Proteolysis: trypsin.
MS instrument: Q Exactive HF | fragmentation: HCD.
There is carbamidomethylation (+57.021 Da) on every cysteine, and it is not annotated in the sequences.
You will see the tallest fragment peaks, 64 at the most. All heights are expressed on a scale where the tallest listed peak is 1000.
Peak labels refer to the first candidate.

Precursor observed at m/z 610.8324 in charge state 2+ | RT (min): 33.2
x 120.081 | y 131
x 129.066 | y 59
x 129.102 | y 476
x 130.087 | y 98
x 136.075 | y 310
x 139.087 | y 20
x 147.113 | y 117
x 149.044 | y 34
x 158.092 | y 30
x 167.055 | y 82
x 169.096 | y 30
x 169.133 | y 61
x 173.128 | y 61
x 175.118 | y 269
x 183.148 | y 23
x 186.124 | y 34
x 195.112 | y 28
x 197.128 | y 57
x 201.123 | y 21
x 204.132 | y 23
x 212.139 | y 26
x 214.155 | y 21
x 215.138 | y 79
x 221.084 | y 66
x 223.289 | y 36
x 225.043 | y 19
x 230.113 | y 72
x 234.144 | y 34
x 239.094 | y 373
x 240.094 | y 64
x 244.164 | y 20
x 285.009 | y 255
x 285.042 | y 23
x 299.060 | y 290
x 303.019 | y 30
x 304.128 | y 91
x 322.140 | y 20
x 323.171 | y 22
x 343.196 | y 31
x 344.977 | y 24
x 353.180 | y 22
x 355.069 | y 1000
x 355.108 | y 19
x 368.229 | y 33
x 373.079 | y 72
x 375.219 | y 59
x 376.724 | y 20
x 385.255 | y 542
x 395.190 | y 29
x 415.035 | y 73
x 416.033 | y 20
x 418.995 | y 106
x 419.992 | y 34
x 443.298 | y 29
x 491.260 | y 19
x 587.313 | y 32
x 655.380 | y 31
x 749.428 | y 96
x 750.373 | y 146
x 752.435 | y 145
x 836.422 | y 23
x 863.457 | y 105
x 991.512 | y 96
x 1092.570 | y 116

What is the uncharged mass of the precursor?
It comes to 1219.650 Da, via (m/z − 1.00728) × 2.

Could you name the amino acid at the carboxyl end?
R (arginine).

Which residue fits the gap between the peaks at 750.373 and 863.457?
That is a gap of 113.084, so it matches leucine or isoleucine (L/I) (residue mass 113.084).

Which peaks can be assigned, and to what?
[(175.118, "y1"), (385.255, "y3"), (587.313, "y5"), (750.373, "y6"), (863.457, "y7"), (991.512, "y8"), (1092.570, "y9"), (836.422, "b7"), (158.092, "y1-17"), (368.229, "y3-17"), (212.139, "b2-18"), (343.196, "int. TQI"), (136.075, "Imm-Y")]

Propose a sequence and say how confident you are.
KTQIYSDPLR
Estimated confidence: 99%
Next best: none in contention

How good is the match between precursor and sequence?
Against the calculated m/z of 610.8353, the error is -4.8 ppm.

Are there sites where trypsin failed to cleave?
The sequence shows 1: after K1.